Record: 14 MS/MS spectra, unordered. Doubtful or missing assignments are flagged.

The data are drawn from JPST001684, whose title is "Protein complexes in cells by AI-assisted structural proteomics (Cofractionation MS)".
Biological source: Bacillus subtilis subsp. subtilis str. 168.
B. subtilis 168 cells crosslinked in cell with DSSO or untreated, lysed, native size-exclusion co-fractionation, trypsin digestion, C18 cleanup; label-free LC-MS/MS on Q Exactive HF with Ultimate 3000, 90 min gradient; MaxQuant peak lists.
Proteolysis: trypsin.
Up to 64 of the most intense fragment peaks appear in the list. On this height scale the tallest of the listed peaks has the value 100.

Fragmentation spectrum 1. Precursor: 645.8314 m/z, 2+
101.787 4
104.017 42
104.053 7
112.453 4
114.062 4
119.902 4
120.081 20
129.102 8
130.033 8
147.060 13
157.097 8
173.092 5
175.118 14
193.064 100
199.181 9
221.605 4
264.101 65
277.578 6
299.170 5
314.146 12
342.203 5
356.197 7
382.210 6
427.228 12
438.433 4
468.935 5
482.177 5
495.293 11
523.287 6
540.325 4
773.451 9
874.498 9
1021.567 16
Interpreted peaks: y(1) (193.064), y(2) (264.101), y(4) (482.177), b(4) (356.197), b(5) (427.228), b(6) (540.325), b(6)-NH3 (523.287), internal GV-CO (129.102), internal GV (157.097), internal NAI (299.170), internal GANA (314.146), imm M (104.053)
Best match: LGANAILGVSMAC[+71.0371]
Confidence: 0.90
Protein match: Enolase (eno, P37869) | Position in protein: 106-118

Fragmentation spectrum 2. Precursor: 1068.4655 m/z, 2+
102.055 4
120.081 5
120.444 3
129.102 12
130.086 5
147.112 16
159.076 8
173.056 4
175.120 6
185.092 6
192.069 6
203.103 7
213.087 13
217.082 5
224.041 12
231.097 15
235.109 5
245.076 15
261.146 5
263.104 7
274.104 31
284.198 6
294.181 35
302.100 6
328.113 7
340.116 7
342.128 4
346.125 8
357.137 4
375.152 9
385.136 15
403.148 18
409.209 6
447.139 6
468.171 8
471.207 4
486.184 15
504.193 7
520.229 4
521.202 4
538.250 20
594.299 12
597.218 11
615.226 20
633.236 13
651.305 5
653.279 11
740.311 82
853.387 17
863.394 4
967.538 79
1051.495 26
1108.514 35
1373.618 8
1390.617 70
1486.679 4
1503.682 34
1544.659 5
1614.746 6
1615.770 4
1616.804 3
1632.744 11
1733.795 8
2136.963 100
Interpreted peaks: y(1) (147.112), y(2) (294.181), y(3) (409.209), y(4) (538.250), y(5) (653.279), y(6) (740.311), y(7) (853.387), y(9) (1051.495), y(10) (1108.514), y(13) (1390.617), y(14) (1503.682), y(15) (1632.744), y(16) (1733.795), b(2) (159.076), b(3) (274.104), b(4) (403.148), b(5) (504.193), b(6) (633.236), y(1)-H2O (129.102), y(1)-NH3 (130.086), y(14)-NH3 (1486.679), y(15)-H2O (1614.746), b(4)-H2O (385.136), b(5)-H2O (486.184), b(6)-H2O (615.226), a(4) (375.152), internal GD (173.056), internal ET-CO (203.103), internal ET-H2O (213.087), internal DE-CO (217.082), internal ET (231.097), internal DF-CO (235.109), internal DE (245.076), internal DF (263.104), internal GDE (302.100), internal DET-H2O (328.113), internal DET (346.125), internal SDED (447.139), imm E (102.055), imm F (120.081)
Best match: TGDETEIN[Ammonia-loss]GQGPTISDEDFK
Confidence: 0.60
Competing matches: TGDETEINGQ[Ammonia-loss]GPTISDEDFK, 0.15
The doubt is over which residue is modified.

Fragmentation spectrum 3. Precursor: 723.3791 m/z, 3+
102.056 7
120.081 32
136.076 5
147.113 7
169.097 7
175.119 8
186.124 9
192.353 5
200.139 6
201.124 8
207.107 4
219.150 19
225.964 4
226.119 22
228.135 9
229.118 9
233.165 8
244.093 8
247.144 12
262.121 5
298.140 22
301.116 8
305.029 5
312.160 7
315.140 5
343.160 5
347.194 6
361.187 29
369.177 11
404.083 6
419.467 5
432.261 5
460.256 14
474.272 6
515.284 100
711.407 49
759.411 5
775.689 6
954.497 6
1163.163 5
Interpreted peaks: nothing assigned
Best match: no confident match

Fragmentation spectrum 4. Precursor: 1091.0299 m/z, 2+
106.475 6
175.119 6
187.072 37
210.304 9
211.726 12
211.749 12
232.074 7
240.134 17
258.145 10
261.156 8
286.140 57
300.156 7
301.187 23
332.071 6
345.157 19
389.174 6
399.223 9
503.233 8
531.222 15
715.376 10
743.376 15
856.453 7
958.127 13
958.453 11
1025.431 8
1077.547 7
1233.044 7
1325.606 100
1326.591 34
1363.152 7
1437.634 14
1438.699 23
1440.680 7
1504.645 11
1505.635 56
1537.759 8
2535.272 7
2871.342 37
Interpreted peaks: y(3) (301.187), y(13) (1325.606), y(14) (1438.699), y(15) (1537.759), b(2) (232.074), b(3) (345.157), b(5) (531.222), b(7) (743.376), b(8) (856.453), a(7) (715.376), internal IGE (300.156), internal GEIV (399.223)
Best match: C[+71.0371]GIGEIVIPEN[-17.0265]EPGSSIMPGK
Confidence: 0.35

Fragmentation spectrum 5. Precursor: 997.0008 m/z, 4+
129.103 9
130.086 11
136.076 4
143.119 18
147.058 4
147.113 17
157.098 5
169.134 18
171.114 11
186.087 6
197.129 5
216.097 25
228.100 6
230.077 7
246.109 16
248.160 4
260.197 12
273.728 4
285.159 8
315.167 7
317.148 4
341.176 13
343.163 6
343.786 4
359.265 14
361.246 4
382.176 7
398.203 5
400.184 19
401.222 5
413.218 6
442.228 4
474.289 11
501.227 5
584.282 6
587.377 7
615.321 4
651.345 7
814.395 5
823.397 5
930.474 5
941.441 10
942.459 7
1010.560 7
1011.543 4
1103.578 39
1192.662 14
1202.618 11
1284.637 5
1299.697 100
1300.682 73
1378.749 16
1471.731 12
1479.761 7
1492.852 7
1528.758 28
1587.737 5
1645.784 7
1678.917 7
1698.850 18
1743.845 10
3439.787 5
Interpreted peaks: y(1) (147.113), y(2) (260.197), y(3) (359.265), y(4) (474.289), y(5) (587.377), y(10) (1103.578), y(11) (1202.618), y(12) (1299.697), y(14) (1471.731), y(15) (1528.758), y(17) (1698.850), b(3) (246.109), b(8) (823.397), b(15) (1587.737), b(17) (1743.845), y(1)-H2O (129.103), y(1)-NH3 (130.086), b(3)-H2O (228.100), b(4)-H2O (341.176), b(5)-H2O (442.228), b(16)-NH3 2+ (814.395), internal AV-CO (143.119), internal GV (157.098), internal PV-CO (169.134), internal AV (171.114), internal GQ (186.087), internal PV (197.129), internal QS (216.097), internal GGD (230.077), internal QST (317.148), internal IGGD (343.163), imm Y (136.076)
Best match: SGTLTYEAVHQLSEAGVGQSTAVGIGGDPVN[Ammonia-loss]GTNFIDVLK
Confidence: 0.20
Competing matches: SGTLTYEAVHQLSEAGVGQSTAVGIGGDPVNGTN[Ammonia-loss]FIDVLK, 0.20
The doubt is over which residue is modified.

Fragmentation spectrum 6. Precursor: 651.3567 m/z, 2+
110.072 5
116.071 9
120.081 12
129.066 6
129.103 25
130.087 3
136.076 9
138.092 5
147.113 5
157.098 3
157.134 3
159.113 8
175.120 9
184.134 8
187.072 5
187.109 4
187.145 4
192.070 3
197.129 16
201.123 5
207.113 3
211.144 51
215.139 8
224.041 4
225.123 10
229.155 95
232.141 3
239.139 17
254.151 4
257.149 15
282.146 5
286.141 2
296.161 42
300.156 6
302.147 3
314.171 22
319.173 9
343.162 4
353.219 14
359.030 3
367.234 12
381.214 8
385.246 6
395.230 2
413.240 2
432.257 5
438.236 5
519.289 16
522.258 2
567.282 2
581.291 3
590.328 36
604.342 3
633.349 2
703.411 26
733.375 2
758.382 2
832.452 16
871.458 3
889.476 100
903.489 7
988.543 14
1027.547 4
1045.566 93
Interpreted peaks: y(1) (175.120), y(2) (232.141), y(3) (319.173), y(4) (432.257), y(5) (519.289), y(6) (590.328), y(7) (703.411), y(8) (832.452), y(9) (889.476), y(10) (988.543), y(11) (1045.566), b(2) (257.149), b(3) (314.171), b(4) (413.240), y(3)-NH3 (302.147), y(9)-H2O (871.458), y(11)-H2O (1027.547), b(2)-H2O (239.139), b(3)-H2O (296.161), b(4)-H2O (395.230), b(6)-H2O (581.291), a(1) (116.071), a(2) (229.155), a(4) (385.246), internal GV-CO (129.103), internal GV (157.098), internal GE (187.072), internal SI (201.123), internal GEI-H2O (282.146), internal VGE (286.141), internal GEI (300.156), internal GVGE (343.162)
Best match: E[Methyl]IGVGEIASISGR
Confidence: 0.90
Bond coverage: 11 of 12 | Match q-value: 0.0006 | Protein match: 2,3-bisphosphoglycerate-independent phosphoglycerate mutase (gpmI, P39773) | Position in protein: 173-185 | Order not fixed by the main ion series: E1-I2

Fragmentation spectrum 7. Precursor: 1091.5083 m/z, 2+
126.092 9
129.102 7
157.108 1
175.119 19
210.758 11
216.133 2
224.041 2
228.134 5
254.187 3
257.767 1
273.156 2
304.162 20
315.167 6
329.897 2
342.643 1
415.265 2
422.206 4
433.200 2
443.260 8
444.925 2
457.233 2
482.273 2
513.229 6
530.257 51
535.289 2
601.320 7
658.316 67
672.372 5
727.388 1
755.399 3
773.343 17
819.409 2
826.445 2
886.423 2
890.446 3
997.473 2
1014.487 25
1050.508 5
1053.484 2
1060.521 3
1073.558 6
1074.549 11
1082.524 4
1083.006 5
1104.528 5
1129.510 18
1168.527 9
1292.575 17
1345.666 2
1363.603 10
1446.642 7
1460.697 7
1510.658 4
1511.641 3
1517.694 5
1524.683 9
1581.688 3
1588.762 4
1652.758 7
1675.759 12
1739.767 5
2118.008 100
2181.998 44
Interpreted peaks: y(1) (175.119), y(2) (304.162), y(3) (433.200), y(4) (530.257), y(6) (658.316), y(7) (773.343), y(8) (886.423), y(9) (1014.487), y(10) (1129.510), y(11) (1292.575), y(12) (1363.603), y(13) (1510.658), y(14) (1581.688), y(16) (1739.767), b(2) (216.133), b(3) (273.156), b(4) (443.260), b(6) (601.320), b(7) (672.372), b(8) (819.409), b(9) (890.446), b(10) (1053.484), b(11) (1168.527), b(14) (1524.683), b(16) (1652.758), y(1)-H2O (157.108), y(4)-NH3 (513.229), y(9)-NH3 (997.473), y(13)-CH4SO (1446.642), y(14)-CH4SO (1517.694), y(16)-CH4SO (1675.759), b(5)-H2O (482.273), b(9)-CH4SO (826.445), b(11)-CH4SO (1104.528), b(14)-CH4SO (1460.697), b(16)-CH4SO (1588.762), a(4) (415.265), precursor-NH3 2+ (1083.006), precursor (2181.998), internal GK[Acetyl] (228.134), internal SGK[Acetyl] (315.167), imm K(ac)-NH3 (126.092)
Best match: KSGK[Acetyl]GTAM[Oxidation]AYDQIDGAPEER
Confidence: 0.90
Bond coverage: 16 of 19 | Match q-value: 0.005 | Protein match: Elongation factor Tu (tuf, P33166) | Position in protein: 39-58 | Order not fixed by the main ion series: K1-S2, G5-T6, G15-A16

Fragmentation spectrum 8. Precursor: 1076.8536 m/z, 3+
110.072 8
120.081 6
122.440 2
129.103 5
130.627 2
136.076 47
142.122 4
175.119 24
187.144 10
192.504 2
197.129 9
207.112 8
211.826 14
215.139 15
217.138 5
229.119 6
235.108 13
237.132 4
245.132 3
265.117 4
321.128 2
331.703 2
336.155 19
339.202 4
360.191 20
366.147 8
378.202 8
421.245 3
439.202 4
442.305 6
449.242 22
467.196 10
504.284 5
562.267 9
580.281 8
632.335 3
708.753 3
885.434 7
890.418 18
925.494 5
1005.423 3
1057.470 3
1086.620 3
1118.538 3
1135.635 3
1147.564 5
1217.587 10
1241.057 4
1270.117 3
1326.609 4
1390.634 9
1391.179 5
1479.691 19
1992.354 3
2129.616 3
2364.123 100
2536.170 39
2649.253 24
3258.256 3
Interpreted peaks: y(1) (175.119), y(6) (632.335), y(8) (890.418), y(10) (1118.538), y(11) (1217.587), y(13) (1479.691), y(21) (2364.123), y(23) (2536.170), y(24) (2649.253), b(2) (215.139), b(3) (378.202), b(4) (449.242), b(5) (580.281), b(2)-H2O (197.129), b(3)-H2O (360.191), b(5)-H2O (562.267), a(2) (187.144), a(4) (421.245), internal YA-CO (207.112), internal MI-CO (217.138), internal LD (229.119), internal YA (235.108), internal MI (245.132), internal TY (265.117), internal TYA (336.155), internal YAM (366.147), internal TYAM (467.196), imm F (120.081), imm Y (136.076)
Best match: ITYAMIGDPSQTISRN[Deamidated]FDVLDEETGLADR
Confidence: 0.75
Competing matches: ITYAMIGDPSQ[Deamidated]TISRNFDVLDEETGLADR, 0.10
The doubt is over which residue is modified.
Protein match: Alkyl hydroperoxide reductase C (ahpC, P80239) | Position in protein: 92-120

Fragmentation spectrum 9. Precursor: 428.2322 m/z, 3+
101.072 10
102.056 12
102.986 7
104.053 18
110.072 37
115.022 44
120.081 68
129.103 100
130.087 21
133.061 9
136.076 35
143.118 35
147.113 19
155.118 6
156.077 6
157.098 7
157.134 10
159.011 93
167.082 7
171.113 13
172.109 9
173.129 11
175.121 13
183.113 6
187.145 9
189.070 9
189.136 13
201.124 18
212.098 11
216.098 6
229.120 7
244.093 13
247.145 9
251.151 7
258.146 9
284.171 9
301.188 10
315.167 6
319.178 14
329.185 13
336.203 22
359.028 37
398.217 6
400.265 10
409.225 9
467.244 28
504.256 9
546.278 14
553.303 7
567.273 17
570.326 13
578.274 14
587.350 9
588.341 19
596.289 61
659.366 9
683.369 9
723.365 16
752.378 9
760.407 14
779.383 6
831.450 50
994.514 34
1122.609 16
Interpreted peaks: y(1) (189.136), y(2) (336.203), y(3) (467.244), y(4) (596.289), y(6) (752.378), b(6) (588.341), y(1)-NH3 (172.109), y(2)-NH3 (319.178), y(4)-H2O (578.274), b(3)-H2O 2+ (157.098), b(6)-H2O (570.326), internal VTG (258.146), imm E (102.056), imm M (104.053), imm F (120.081)
Best match: KTTVTGVEMFR[Methyl]
Confidence: 0.90
Bond coverage: 6 of 10 | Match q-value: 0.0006 | Protein match: Elongation factor Tu (tuf, P33166) | Position in protein: 255-265 | Order not fixed by the main ion series: K1-T5

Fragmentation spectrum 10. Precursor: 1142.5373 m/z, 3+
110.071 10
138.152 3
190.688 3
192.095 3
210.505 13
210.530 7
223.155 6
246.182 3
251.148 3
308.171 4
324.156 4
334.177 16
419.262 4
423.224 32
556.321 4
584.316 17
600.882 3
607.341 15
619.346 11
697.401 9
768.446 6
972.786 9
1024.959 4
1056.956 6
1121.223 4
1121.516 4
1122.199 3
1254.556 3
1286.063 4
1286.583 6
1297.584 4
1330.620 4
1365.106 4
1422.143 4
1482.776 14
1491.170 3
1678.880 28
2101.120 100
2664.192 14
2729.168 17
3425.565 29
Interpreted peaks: y(18) 2+ (1056.956), y(22) 2+ (1286.063), y(24) (2729.168), y(24) 2+ (1365.106), b(3) (334.177), b(5) (584.316), b(6) (697.401), b(7) (768.446), y(18)-CH4SO 2+ (1024.959), a(5) (556.321), precursor (3425.565), imm H (110.071)
Best match: YLGIHIASPVFDGAREEDVW[Dioxidation]ETLEEAGM[Oxidation]SR
Confidence: 0.30

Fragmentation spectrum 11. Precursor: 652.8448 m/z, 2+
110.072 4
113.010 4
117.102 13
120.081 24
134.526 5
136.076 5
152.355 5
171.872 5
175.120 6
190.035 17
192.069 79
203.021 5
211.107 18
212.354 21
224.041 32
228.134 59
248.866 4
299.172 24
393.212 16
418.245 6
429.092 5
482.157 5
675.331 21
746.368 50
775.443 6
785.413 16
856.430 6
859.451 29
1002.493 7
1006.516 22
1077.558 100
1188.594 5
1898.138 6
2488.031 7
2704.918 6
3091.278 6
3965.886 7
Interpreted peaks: nothing assigned
Best match: no peptide assigned

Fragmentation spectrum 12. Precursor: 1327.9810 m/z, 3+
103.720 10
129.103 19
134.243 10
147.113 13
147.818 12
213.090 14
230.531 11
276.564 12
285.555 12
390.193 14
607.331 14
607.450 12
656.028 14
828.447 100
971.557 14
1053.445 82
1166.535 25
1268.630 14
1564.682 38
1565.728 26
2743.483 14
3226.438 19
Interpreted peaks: y(1) (147.113), y(3) (390.193), y(8) (1053.445), y(9) (1166.535), y(13) (1564.682), b(8) (828.447), y(1)-H2O (129.103)
Best match: KVTAEDALPFGTVLTLAATGSEMNPDSVITNW[Dioxidation]ETNEK
Confidence: 0.35

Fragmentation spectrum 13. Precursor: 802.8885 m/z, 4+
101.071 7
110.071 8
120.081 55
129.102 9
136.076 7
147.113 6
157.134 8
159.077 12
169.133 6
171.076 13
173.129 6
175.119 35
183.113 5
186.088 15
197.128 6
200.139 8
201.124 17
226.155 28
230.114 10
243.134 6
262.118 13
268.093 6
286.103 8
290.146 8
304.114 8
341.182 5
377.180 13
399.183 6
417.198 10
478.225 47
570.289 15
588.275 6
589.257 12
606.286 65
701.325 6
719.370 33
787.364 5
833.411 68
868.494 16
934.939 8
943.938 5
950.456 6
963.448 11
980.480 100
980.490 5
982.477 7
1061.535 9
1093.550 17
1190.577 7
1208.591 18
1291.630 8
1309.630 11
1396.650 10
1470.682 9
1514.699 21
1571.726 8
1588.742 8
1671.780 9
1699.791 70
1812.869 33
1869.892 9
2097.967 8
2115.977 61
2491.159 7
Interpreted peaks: y(1) (175.119), y(2) (290.146), y(3) (377.180), y(4) (478.225), y(5) (606.286), y(6) (719.370), y(7) (833.411), y(8) (980.480), y(9) (1093.550), y(10) (1208.591), y(11) (1309.630), y(23) 2+ (1291.630), b(2) (159.077), b(3) (230.114), b(6) (570.289), b(14) 2+ (701.325), b(15) (1514.699), b(16) (1571.726), b(17) (1699.791), b(18) (1812.869), b(19) 2+ (950.456), b(21) (2115.977), y(5)-H2O (588.275), y(5)-NH3 (589.257), y(8)-NH3 (963.448), y(10)-H2O (1190.577), b(21)-H2O (2097.967), internal SI-CO (173.129), internal SI-H2O (183.113), internal GQ (186.088), internal SI (201.124), internal PK (226.155), internal FN (262.118), internal STD-H2O (286.103), internal STD (304.114), internal PKN[Deamidated] (341.182), internal LSTD (417.198), imm Q (101.071), imm F (120.081)
Best match: TGAPKN[Deamidated]GSEDRAESIGQLSTDIFNIQTSDR
Confidence: 0.95
Bond coverage: 20 of 29 | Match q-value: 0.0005 | Protein match: Carboxypeptidase 1 (ypwA, P50848) | Position in protein: 33-62 | Order not fixed by the main ion series: T1-G2, P4-N6, S8-S14

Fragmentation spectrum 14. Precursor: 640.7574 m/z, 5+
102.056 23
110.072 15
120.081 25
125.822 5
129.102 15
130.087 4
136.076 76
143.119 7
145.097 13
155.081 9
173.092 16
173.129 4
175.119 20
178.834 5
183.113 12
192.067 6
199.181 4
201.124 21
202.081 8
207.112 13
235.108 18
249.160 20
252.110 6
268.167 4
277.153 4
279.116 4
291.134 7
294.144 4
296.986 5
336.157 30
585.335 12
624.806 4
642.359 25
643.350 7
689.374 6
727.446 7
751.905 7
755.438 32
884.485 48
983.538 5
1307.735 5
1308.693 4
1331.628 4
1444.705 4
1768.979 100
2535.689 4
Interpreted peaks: y(1) (175.119), y(11) (1307.735), y(16) (1768.979), b(5) (585.335), b(6) (642.359), b(7) (755.438), b(8) (884.485), b(9) (983.538), a(7) (727.446), internal TA-CO (145.097), internal PG (155.081), internal TA (173.092), internal VT-CO (173.129), internal VT-H2O (183.113), internal VT (201.124), internal AY-CO (207.112), internal AY (235.108), internal YI-CO (249.160), internal HN (252.110), internal IPG (268.167), internal YI (277.153), internal TAY (336.157), imm E (102.056), imm H (110.072), imm Y (136.076)
Best match: VRLTN[Deamidated]GIEVTAYIPGIGHNLQEHSVVLIR
Confidence: 0.85
Bond coverage: 8 of 28 | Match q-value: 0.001 | Protein match: Small ribosomal subunit protein uS12 (rpsL, P21472) | Position in protein: 68-96 | Order not fixed by the main ion series: V1-N5, T10-I13, P14-H18, N19-I28